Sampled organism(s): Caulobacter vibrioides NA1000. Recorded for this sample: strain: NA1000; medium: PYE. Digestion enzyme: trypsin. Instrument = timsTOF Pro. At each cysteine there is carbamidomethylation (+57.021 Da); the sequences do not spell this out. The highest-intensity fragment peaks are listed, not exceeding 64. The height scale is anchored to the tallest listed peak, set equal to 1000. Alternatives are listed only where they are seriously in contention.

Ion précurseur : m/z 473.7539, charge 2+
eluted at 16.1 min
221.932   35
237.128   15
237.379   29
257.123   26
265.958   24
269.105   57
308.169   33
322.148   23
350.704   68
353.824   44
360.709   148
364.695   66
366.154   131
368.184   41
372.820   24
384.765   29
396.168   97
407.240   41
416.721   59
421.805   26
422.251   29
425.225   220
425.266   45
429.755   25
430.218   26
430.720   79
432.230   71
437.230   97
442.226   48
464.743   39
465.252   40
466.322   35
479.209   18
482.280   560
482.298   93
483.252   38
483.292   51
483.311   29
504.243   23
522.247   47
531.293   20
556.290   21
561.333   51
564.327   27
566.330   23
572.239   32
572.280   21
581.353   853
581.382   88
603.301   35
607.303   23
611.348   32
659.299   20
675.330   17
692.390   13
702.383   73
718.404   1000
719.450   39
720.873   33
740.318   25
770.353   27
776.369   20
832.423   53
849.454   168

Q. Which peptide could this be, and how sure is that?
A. PMHVGHLR
Probability: 90%

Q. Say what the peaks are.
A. 718.404 y6, 581.353 y5, 482.280 y4, 425.225 y7^2, 849.454 y7, 366.154 b3, 416.721 y7-NH3^2, 269.105 MH internal, 832.423 y7-NH3, 522.247 b5, 425.266 y3, 407.240 VGHL internal, 465.252 y4-NH3, 464.743 p-H2O^2, 308.169 GHL internal, 564.327 y5-NH3, 504.243 b5-H2O, 659.299 b6

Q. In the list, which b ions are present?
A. b3, b5 and b6.